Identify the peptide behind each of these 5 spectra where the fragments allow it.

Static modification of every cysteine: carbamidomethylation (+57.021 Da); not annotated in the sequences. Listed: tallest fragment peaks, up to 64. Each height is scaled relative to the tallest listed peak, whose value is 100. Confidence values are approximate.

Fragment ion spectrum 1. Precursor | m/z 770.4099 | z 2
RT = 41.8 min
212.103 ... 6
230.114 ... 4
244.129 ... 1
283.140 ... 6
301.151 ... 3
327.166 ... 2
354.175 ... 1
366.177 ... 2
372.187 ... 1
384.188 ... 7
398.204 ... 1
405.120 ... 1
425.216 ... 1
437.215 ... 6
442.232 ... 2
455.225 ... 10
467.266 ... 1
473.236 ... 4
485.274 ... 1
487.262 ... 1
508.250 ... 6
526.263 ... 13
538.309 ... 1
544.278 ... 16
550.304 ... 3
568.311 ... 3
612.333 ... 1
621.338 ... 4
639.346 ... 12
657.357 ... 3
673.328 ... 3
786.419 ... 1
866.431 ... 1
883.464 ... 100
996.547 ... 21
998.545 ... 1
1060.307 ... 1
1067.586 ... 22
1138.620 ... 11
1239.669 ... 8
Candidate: GATATAALPLEGGPTGR, probability 0.99
What each peak is: y5 (487.26); y7 (673.33); y9 (883.46); y9^2+ (442.23); y11 (1067.59); y12 (1138.62); y13 (1239.67); b3 (230.11); b4 (301.15); b6 (473.24); b7 (544.28); b8 (657.36); y9-NH3 (866.43); b3-H2O (212.10); b4-H2O (283.14); b5-H2O (384.19); b6-H2O (455.23); b7-H2O (526.26); b8-H2O (639.35); int. ATA (244.13)

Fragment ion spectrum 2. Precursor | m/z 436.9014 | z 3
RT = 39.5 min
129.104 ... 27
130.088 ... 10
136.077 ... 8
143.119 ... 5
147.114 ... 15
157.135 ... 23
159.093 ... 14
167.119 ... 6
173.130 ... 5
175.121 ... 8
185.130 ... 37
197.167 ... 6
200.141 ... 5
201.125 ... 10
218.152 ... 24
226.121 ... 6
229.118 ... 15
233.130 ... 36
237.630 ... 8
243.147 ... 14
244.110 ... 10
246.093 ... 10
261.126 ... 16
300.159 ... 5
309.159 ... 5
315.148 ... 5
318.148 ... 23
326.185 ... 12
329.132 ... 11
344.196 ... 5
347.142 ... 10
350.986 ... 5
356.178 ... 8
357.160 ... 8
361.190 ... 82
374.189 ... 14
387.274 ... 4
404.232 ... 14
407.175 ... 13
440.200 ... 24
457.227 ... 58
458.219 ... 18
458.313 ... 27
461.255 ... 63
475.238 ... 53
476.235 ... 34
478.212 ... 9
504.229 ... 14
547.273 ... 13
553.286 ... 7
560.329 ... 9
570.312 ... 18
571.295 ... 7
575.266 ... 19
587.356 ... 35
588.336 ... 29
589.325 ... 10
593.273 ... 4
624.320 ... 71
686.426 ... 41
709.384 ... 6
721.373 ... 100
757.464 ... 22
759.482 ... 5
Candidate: KNMTIPYGWAK, probability 0.99
What each peak is: y1 (147.11); y2 (218.15); y3 (404.23); y4 (461.26); y5 (624.32); y6 (721.37); y6^2+ (361.19); b2 (243.15); b3 (374.19); b4 (475.24); y1-H2O (129.10); y1-NH3 (130.09); y2-H2O (200.14); y2-NH3 (201.13); b2-NH3 (226.12); b3-H2O (356.18); b3-NH3 (357.16); b4-H2O (457.23); b4-H2O^2+ (229.12); b5-H2O (570.31); b5-NH3 (571.30); int. PY-CO (233.13); int. GW (244.11); int. NM (246.09); int. PY (261.13); int. GWA (315.15); int. PYG (318.15); int. NMT-H2O (329.13); int. NMT (347.14); int. YGW (407.18); int. YGWA (478.21); int. PYGW (504.23); int. PYGWA (575.27); imm Y (136.08); imm W (159.09)

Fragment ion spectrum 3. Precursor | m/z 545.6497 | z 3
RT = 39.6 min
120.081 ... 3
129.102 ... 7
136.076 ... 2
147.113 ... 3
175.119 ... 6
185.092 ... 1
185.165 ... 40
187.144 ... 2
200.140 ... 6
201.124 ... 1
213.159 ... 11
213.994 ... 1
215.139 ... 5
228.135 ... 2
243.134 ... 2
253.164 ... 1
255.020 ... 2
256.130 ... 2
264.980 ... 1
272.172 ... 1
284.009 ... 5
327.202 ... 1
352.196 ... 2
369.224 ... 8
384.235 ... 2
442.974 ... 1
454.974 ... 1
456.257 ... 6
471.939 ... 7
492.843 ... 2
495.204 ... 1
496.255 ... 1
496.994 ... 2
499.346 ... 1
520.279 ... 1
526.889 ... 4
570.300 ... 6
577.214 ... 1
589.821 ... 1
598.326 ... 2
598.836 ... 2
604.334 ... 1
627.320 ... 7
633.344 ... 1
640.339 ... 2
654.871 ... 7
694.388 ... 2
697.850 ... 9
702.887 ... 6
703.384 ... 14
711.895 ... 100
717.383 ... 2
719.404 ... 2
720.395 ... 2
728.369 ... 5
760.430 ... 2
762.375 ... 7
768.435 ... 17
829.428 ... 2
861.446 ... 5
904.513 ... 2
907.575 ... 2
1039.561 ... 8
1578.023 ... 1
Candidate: VINIRPITTGNSPPR, probability 0.99
What each peak is: y1 (175.12); y2 (272.17); y3 (369.22); y4 (456.26); y5 (570.30); y6 (627.32); y7 (728.37); y8 (829.43); y10 (1039.56); y10^2+ (520.28); y11^2+ (598.33); y12^2+ (654.87); y13^2+ (711.90); y14^2+ (768.44); b2 (213.16); b3 (327.20); b8 (907.58); y3-NH3 (352.20); y11-NH3^2+ (589.82); y13-H2O^2+ (702.89); y13-NH3^2+ (703.38); a2 (185.17); int. SP (185.09); int. IT-CO (187.14); int. IN-CO (200.14); int. IT (215.14); int. IN (228.14); int. NIR (384.24)

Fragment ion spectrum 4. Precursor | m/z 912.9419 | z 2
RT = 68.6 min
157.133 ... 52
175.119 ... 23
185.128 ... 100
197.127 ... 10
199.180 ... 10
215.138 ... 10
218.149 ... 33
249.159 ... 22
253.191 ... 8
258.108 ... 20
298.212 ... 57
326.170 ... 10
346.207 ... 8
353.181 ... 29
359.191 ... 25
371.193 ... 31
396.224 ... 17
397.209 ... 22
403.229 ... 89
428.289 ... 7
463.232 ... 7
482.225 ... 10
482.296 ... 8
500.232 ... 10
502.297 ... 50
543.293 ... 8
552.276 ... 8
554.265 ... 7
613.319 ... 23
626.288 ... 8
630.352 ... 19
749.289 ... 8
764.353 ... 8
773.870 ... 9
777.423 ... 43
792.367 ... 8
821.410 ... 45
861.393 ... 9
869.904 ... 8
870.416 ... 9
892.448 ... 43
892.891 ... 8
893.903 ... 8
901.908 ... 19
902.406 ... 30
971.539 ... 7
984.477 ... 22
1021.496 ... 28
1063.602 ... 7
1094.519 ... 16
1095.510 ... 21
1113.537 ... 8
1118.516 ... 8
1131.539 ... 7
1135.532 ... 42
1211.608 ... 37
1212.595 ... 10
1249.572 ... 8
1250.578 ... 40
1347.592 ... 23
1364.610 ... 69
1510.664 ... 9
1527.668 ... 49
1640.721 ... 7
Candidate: AIIYNN[+0.9840]NEDFQVGQAK, probability 0.65 / AIIYN[+0.9840]NNEDFQVGQAK, probability 0.30
Too few site-determining ions to place the modification firmly.
What each peak is under the best match: y2 (218.15); y3 (346.21); y4 (403.23); y5 (502.30); y6 (630.35); y7 (777.42); y8 (892.45); y9 (1021.50); y10 (1135.53); y12 (1364.61); y13 (1527.67); b2 (185.13); b3 (298.21); y10-NH3 (1118.52); y12-NH3 (1347.59); a2 (157.13)

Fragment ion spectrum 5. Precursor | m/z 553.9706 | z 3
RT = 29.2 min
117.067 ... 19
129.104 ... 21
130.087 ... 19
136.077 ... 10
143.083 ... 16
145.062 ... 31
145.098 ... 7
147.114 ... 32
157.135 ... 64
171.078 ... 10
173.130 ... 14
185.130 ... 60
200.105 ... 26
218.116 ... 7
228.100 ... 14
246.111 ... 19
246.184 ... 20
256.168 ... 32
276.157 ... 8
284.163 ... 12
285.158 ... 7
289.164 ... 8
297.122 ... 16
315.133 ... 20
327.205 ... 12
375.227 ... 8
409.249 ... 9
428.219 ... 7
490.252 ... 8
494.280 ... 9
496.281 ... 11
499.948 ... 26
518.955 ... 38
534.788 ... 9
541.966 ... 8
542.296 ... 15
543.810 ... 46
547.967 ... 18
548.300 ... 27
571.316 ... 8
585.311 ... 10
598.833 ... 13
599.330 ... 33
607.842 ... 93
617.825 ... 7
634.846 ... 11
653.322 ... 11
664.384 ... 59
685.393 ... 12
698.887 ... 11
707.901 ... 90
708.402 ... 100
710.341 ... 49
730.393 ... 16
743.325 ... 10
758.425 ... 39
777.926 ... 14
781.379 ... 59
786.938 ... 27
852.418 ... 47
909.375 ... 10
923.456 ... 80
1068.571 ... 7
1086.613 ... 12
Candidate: SGTSIQSLRPHSYVK, probability 0.99
What each peak is: y1 (147.11); y2 (246.18); y3 (409.25); y4 (496.28); y6 (730.39); y9 (1086.61); y9^2+ (543.81); y10^2+ (607.84); y11^2+ (664.38); y12^2+ (707.90); y13^2+ (758.43); y14^2+ (786.94); b2 (145.06); b3 (246.11); y1-H2O (129.10); y1-NH3 (130.09); y10-H2O^2+ (598.83); y10-NH3^2+ (599.33); y14-H2O^2+ (777.93); b3-H2O (228.10); b4-H2O (315.13); b5-H2O (428.22); a2 (117.07); a3 (218.12); precursor-H2O^3+ (547.97); precursor-NH3^3+ (548.30); imm Y (136.08); y12^2+ 13C (708.40)

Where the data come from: The sample derives from Homo sapiens. The fragmentation method was HCD.